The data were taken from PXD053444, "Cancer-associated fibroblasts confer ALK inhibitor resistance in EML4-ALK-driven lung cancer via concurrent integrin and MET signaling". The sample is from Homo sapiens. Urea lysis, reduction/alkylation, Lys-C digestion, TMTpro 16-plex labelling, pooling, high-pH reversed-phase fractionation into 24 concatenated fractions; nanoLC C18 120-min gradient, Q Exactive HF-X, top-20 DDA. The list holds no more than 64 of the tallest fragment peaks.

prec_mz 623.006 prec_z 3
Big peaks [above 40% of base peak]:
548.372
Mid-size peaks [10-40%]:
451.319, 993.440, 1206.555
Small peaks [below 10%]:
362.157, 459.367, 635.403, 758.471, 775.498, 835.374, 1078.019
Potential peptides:
  TSGSRC[+57.0215]SVSAVNLPK[+304.2071] (high)
Modifications: carbamidomethylation on C6 and a TMTpro tag on K15; Formula: C71[13C]7H136N22[15N]2O26S; Calculated monoisotopic mass: 1865.9954 Da; Matched intensity: 92%; Bonds covered: 6 of 14; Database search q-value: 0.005; Source protein: MAP7 domain-containing protein 1 (MAP7D1, Q3KQU3); Residues: 246-260; Taxon: Homo sapiens; Neutral mass: 1865.996 Da
Explained peaks: 451.319 -> y1; 548.372 -> y2; 758.471 -> y4-NH3; 775.498 -> y4; 835.374 -> b8; 993.440 -> b10; 1206.555 -> b12